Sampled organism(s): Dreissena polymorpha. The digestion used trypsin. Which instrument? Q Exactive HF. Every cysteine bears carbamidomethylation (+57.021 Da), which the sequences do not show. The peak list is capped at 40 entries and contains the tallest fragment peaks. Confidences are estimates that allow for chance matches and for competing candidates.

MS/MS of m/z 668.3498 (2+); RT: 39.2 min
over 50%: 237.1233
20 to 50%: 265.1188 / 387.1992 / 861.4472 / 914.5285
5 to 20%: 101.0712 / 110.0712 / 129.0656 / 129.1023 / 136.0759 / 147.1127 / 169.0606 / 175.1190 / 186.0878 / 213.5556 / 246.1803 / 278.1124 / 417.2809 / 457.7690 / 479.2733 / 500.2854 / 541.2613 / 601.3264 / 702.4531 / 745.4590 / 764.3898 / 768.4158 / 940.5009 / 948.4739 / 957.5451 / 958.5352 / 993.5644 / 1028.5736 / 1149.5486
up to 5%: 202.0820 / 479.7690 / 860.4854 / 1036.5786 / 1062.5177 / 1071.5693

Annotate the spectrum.
129.10,y1-H2O
136.08,immonium Y
147.11,y1
237.12,a2
246.18,y2
265.12,b2
278.11,internal-YN
417.28,y3
479.27,y8++
500.29,internal-TNLK[+43.0058]
541.26,internal-PDTNL
745.46,y6
860.49,y7
940.50,y8-NH3
957.55,y8
1071.57,y9

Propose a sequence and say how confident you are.
TYNPDTNLK[+43.0058]VK (good)

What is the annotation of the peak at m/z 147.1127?
The peak at m/z 147.1127 comes from y1, that is, the last residue (K), charge 1+.

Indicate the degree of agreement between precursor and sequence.
m/z calculated: 668.3488. Resulting error: +1.5 ppm.

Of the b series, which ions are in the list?
b2.

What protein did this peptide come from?
Alpha-2-macroglobulin domain-containing protein (DPMN_187017, A0A9D4DPQ8), residues 905 to 915; number of other genes with the same peptide: 1.